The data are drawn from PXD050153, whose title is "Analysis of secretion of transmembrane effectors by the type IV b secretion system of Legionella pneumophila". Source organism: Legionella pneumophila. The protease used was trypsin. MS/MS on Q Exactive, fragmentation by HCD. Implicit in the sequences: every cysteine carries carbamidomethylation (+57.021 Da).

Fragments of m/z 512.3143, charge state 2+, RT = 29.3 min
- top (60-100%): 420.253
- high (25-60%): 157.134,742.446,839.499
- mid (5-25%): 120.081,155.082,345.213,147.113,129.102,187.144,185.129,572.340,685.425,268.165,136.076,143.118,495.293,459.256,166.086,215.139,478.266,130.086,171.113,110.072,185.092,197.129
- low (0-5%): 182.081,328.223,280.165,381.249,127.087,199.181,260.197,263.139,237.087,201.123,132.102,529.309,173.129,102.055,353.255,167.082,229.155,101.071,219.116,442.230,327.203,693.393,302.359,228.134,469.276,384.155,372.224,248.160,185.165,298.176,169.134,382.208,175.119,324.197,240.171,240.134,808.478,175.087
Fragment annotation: 420.253 is y(8)++ | 157.134 is a(2) | 742.446 is y(7) | 839.499 is y(8) | 155.082 is PG internal | 345.213 is y(3) | 147.113 is y(1) | 129.102 is y(1)-H2O | 185.129 is b(2) | 572.340 is y(5) | 685.425 is y(6) | 268.165 is LPG internal | 143.118 is GL-CO internal | 495.293 is PGLLN internal | 459.256 is y(4) | 130.086 is y(1)-NH3 | 171.113 is GL internal | 381.249 is LPGL internal | 127.087 is PG-CO internal | 442.230 is y(4)-NH3 | 327.203 is y(3)-H2O | 228.134 is LN internal | 248.160 is y(2)
Candidates:
  ALPGLLNPTK (near certain, 99%)
Mods: none | Elemental formula: C47H82N12O13 | Precursor error: +1.6 ppm | Cleavages seen: 8 of 9 | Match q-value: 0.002 | Peptide ends: one end was not made by the enzyme | Residues the ladder does not order: A1-L2